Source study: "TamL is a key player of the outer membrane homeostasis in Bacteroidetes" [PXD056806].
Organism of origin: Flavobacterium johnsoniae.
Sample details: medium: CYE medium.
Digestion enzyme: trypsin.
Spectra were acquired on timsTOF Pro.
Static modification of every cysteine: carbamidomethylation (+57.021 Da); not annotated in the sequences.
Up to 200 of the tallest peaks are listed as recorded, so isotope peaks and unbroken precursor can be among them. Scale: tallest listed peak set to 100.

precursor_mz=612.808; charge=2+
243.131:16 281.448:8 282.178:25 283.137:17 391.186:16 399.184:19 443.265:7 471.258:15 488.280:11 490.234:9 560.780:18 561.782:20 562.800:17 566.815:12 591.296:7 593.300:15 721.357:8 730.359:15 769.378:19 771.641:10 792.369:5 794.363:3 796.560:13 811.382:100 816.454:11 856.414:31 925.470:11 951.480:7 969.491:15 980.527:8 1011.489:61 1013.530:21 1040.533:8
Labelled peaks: 391.186 = y3 +DEK | 591.296 = y5 +SL | 811.382 = y7 +GY | 1011.489 = y9 +SL | 471.258 = b5 | 721.357 = b7 +YS | 794.363 = y7-17 | 283.137 = b3-18 | 443.265 = a5
Ranked matches: {"NVSLGYSLDEK": "near certain, 99%"}
PTMs: none | Molecular formula: C53H85N13O20 | Calculated monoisotopic mass: 1223.6034 Da | From protein: TonB-linked outer membrane protein, SusC/RagA family (SAMN05444388_11270, A0A1M5TWI7) | Species: Flavobacterium johnsoniae | Observed mass: 1223.601 Da | Stretches of unproven order: N1-V2, S3-L4, D9-K11